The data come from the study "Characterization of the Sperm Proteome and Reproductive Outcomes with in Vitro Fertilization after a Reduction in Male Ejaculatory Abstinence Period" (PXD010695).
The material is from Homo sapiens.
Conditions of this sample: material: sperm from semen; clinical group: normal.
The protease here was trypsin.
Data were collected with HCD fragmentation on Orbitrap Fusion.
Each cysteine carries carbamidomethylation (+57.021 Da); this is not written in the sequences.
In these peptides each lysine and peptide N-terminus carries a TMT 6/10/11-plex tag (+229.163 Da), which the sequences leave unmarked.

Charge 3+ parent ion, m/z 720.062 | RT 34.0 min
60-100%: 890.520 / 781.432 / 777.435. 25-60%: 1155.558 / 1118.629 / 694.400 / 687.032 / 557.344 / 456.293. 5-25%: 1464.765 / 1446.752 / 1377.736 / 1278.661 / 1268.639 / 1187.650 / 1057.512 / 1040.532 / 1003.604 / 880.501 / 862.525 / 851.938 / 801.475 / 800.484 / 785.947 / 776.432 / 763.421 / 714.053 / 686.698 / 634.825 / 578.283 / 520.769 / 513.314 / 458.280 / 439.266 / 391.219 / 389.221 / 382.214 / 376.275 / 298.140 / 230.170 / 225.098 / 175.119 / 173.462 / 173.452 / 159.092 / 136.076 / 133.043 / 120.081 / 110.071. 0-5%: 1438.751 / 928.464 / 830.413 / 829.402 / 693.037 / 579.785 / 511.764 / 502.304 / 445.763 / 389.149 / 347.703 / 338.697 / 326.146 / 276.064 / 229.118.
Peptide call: LDVYGILDCVSHTPALR
Chance of being right: 90%
Chemical formula: C93[13C]4H157N24[15N]O28S | Theoretical neutral mass: 2157.1455 Da | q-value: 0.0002
Identified fragments: H immonium = 110.071, C(cam) immonium = 133.043, Y immonium = 136.076, y1 = 175.119, SH internal = 225.098, LD internal = 229.118, cleaved tag = 230.170, DC internal = 276.064, SHT internal = 326.146, y6-H2O(2+) = 338.697, y6(2+) = 347.703, y7-H2O(2+) = 382.214, LDC internal = 389.149, y7(2+) = 391.219, y4-NH3 = 439.266, y4 = 456.293, b2 = 458.280, y9-H2O(2+) = 511.764, y9(2+) = 520.769, y10(2+) = 578.283, y11(2+) = 634.825, y6 = 694.400, p-H2O(3+) = 714.053, y7-H2O = 763.421, b5 = 777.435, y7 = 781.432, b13(2+) = 851.938, a6 = 862.525, y8 = 880.501, b6 = 890.520, b7 = 1003.604, y9 = 1040.532, b8 = 1118.629, y10 = 1155.558, y11 = 1268.639, b9 = 1278.661, b10 = 1377.736, y13 = 1438.751, b11-H2O = 1446.752, b11 = 1464.765